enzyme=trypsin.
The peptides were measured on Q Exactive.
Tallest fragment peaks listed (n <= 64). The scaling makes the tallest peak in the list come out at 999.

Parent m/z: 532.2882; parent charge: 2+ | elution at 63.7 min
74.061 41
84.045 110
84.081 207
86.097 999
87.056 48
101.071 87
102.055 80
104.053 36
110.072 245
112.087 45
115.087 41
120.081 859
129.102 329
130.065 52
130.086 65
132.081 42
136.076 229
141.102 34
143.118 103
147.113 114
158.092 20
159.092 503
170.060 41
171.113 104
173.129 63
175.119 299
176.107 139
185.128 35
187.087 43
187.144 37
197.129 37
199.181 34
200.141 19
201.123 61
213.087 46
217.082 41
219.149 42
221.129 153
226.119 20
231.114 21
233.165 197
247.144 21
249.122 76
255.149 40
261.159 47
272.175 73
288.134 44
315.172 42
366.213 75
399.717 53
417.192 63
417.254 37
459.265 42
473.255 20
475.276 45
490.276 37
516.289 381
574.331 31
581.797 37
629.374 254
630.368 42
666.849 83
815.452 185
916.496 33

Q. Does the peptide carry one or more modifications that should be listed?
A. The answer is no.

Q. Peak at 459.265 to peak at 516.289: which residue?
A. It works out to 57.024, which fits glycine (G) (residue mass 57.021).

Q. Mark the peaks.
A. 74.061 is imm T; 86.097 is imm L/I; 87.056 is imm N; 112.087 is imm R-NH3; 120.081 is imm F; 143.118 is internal-LG-CO; 158.092 is y1-NH3; 159.092 is imm W; 171.113 is internal-LG; 175.119 is y1; 221.129 is a2; 231.114 is b2-H2O; 249.122 is b2; 288.134 is internal-TW; 399.717 is y7-NH3^2; 417.192 is b3-H2O; 459.265 is y4; 516.289 is y5; 629.374 is y6; 815.452 is y7; 916.496 is y8

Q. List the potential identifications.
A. FTWLGANVR
Est. probability: 0.99

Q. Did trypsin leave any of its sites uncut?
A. Zero.

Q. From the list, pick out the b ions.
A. b2.

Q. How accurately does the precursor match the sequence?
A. m/z (calc) = 532.2878; error = +0.7 ppm.

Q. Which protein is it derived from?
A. 5`-nucleotidase (MXAN_5361, Q1D1G2), residues 144 to 152.